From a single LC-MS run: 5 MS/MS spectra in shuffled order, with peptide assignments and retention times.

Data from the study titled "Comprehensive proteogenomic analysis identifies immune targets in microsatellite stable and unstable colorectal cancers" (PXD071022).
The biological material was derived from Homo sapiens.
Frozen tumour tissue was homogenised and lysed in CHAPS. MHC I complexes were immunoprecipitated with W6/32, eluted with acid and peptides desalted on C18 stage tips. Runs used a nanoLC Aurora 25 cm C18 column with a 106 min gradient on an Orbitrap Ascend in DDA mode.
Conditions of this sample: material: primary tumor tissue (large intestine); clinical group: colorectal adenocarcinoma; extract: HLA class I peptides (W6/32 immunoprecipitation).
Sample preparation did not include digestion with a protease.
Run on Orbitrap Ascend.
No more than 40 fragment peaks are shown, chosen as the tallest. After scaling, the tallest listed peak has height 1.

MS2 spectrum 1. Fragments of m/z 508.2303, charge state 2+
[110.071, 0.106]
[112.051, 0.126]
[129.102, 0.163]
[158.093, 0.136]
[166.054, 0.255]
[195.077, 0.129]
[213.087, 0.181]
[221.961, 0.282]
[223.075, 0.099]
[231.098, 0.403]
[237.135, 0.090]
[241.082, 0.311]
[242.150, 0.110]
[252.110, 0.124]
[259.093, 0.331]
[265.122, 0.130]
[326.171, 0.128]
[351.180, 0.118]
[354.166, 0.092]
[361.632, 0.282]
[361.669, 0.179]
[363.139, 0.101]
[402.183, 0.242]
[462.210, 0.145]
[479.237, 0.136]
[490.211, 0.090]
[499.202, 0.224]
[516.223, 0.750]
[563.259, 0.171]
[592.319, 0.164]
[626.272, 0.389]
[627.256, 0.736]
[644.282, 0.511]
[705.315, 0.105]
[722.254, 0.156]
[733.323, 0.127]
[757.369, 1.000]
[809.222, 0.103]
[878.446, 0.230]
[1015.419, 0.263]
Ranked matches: {"EEIQNHVM(+15.99)": "99%"}
Explained peaks: 166.054 is y1; 265.122 is y2; 402.183 is y3; 516.223 is y4; 644.282 is y5; 757.369 is y6; 259.093 is b2; 499.202 is y4-NH3; 627.256 is y5-NH3; 241.082 is b2-H2O; 354.166 is b3-H2O; 733.323 is b6-H2O; 231.098 is a2; 237.135 is internal-HV; 242.150 is internal-IQ; 252.110 is internal-NH; 351.180 is internal-NHV; 479.237 is internal-QNHV; 110.071 is H immonium
tR = 22.1 min

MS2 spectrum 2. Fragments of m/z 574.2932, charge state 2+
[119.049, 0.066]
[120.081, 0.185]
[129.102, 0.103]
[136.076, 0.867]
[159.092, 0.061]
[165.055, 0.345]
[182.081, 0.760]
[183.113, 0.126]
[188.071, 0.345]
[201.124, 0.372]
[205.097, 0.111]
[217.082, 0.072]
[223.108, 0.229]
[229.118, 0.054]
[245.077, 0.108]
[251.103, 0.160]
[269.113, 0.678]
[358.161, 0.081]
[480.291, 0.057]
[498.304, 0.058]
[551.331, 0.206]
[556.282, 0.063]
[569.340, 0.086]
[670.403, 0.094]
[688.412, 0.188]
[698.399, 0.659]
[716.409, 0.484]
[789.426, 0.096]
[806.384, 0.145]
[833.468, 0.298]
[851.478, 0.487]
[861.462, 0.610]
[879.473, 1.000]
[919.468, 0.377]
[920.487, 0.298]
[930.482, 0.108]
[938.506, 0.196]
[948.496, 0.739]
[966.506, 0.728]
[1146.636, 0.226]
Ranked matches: {"EVIRAFYSY": "99%"}
Explained peaks: 182.081 is y1; 269.113 is y2; 806.384 is y6; 919.468 is y7; 229.118 is b2; 498.304 is b4; 569.340 is b5; 716.409 is b6; 879.473 is b7; 966.506 is b8; 251.103 is y2-H2O; 480.291 is b4-H2O; 551.331 is b5-H2O; 698.399 is b6-H2O; 861.462 is b7-H2O; 948.496 is b8-H2O; 201.124 is a2; 688.412 is a6; 851.478 is a7; 938.506 is a8; 120.081 is F immonium; 136.076 is Y immonium
tR = 80.3 min

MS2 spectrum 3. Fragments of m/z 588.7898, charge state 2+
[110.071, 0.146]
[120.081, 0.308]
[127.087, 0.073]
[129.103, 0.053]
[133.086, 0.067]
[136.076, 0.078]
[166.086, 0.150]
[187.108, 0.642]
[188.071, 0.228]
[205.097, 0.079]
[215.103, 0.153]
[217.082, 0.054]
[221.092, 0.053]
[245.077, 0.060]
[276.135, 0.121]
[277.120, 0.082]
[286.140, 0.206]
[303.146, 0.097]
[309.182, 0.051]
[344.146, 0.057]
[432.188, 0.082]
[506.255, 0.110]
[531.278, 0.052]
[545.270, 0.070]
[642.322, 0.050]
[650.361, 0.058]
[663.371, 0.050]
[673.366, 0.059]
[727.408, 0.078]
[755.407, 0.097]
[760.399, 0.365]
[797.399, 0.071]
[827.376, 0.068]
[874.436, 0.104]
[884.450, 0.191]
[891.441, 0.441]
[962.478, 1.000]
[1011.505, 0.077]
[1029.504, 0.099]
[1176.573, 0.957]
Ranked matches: {"DVAMSKIEHF": "99%"}
Explained peaks: 166.086 is y1; 303.146 is y2; 432.188 is y3; 545.270 is y4; 673.366 is y5; 760.399 is y6; 891.441 is y7; 962.478 is y8; 531.278 is y9 2+; 215.103 is b2; 286.140 is b3; 874.436 is b8; 506.255 is b9 2+; 187.108 is a2; 1176.573 is prec; 110.071 is H immonium; 120.081 is F immonium
tR = 66.3 min

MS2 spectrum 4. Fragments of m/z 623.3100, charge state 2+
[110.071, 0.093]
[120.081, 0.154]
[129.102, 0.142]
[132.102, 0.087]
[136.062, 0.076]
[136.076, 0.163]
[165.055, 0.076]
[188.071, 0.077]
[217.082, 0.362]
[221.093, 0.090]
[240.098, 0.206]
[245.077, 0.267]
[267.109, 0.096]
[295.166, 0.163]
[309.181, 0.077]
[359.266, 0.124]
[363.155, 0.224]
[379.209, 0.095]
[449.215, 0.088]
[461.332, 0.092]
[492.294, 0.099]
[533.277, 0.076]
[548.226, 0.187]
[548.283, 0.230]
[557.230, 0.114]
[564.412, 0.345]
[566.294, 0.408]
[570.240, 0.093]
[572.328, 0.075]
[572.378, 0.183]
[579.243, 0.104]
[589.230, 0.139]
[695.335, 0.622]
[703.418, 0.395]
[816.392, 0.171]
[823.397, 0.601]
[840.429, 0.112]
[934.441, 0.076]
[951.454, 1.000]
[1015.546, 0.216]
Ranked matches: {"HELSVEQQLY": "99%"}
Explained peaks: 295.166 is y2; 267.109 is b2; 566.294 is b5; 695.335 is b6; 823.397 is b7; 951.454 is b8; 449.215 is b4-H2O; 548.283 is b5-H2O; 110.071 is H immonium; 136.076 is Y immonium
tR = 65.4 min

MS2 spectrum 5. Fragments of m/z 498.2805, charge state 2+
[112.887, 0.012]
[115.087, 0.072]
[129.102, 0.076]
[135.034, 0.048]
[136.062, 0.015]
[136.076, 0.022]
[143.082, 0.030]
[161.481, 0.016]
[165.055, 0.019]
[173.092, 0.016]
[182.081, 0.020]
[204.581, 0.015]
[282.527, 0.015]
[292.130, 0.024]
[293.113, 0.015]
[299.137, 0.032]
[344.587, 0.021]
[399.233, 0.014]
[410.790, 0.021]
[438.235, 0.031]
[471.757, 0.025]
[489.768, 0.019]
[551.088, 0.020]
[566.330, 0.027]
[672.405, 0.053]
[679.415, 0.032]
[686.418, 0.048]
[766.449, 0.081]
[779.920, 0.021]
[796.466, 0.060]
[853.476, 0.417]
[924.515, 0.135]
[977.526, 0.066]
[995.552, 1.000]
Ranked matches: {"AASSLKKQY": "99%"}
Explained peaks: 182.081 is y1; 438.235 is y3; 566.330 is y4; 679.415 is y5; 766.449 is y6; 853.476 is y7; 924.515 is y8; 143.082 is b2; 686.418 is b7; 292.130 is y2-H2O; 293.113 is y2-NH3; 299.137 is b4-H2O; 796.466 is b8-H2O; 399.233 is b8-NH3 2+; 115.087 is a2; 489.768 is prec-NH3 2+; 995.552 is prec; 136.076 is Y immonium
tR = 16.5 min